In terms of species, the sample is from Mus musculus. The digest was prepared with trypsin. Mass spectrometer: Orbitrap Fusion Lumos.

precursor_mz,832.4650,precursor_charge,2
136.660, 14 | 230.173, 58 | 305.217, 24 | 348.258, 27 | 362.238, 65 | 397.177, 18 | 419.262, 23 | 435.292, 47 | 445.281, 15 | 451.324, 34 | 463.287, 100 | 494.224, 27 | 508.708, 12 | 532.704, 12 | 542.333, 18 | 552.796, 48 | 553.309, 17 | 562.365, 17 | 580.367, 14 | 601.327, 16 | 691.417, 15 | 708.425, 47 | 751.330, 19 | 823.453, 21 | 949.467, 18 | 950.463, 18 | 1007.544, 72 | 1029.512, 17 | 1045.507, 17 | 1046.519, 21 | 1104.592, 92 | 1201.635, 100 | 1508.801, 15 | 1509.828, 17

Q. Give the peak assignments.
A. intact tag (305.217) | b1 (362.238) | int. PPSD (397.177) | a2 (435.292) | b2-H2O (445.281) | y1 (451.324) | b2 (463.287) | int. PPPSD (494.224) | b3-H2O (542.333) | y7++ (552.796) | y2 (580.367) | y8++ (601.327) | y3 (708.425) | y4 (823.453) | y6 (1007.544) | y7 (1104.592)

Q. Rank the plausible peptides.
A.
1) (tmtpro)-GTPPPSDQEK(tmtpro) [99%]

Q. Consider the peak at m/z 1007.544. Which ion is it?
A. The m/z 1007.544 peak is y6, meaning the last 6 residues (PSDQEK), charge 1+.

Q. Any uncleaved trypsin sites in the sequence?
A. None were missed.